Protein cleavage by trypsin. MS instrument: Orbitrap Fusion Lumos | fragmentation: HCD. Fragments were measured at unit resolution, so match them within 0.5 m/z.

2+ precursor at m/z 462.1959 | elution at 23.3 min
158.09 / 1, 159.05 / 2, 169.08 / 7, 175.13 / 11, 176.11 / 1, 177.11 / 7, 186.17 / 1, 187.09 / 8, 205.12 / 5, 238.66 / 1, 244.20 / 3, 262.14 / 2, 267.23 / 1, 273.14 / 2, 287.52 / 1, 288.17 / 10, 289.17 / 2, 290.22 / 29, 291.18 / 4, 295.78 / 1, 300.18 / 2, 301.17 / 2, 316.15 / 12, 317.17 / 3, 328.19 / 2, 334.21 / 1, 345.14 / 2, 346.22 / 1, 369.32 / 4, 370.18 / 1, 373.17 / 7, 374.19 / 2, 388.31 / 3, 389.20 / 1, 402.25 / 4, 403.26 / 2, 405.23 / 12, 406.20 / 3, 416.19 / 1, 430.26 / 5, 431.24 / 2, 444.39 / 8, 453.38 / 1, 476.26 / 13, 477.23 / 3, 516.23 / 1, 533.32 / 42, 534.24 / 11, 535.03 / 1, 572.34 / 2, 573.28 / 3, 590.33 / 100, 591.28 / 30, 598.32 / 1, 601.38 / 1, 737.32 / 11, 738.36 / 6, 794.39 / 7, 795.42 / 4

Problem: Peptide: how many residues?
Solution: The peptide is 9 residues long.

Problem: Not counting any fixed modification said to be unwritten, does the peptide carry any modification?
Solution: No reportable modification.

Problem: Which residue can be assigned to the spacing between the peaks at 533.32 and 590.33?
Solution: The spacing comes out at 57.01. That corresponds to glycine (G), residue mass 57.02.

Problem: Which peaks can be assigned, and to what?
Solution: y1 at 175.13, y2 at 290.22, y3 at 405.23, y4 at 476.26, y5 at 533.32, y6 at 590.33, y7 at 737.32, y7^2 at 369.32, y8 at 794.39, b2 at 187.09, y6-17 at 573.28, b2-18 at 169.08, b3-18 at 316.15, b4-18 at 373.17, b5-18 at 430.26, b4-18+i at 374.19, y3+i at 406.20, b5-18+i at 431.24, y4+i at 477.23, y5+i at 534.24, y6+i at 591.28, y7+i at 738.36, y8+i at 795.42

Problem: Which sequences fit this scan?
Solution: EGFGGADDR - high

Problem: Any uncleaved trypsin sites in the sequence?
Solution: No site was missed.

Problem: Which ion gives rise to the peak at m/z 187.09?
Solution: What appears at m/z 187.09 is b2, namely the first 2 residues (EG), charge 1+.

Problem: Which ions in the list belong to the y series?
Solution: y1, y2, y3, y4, y5, y6, y7 and y8.

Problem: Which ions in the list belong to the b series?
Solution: b2.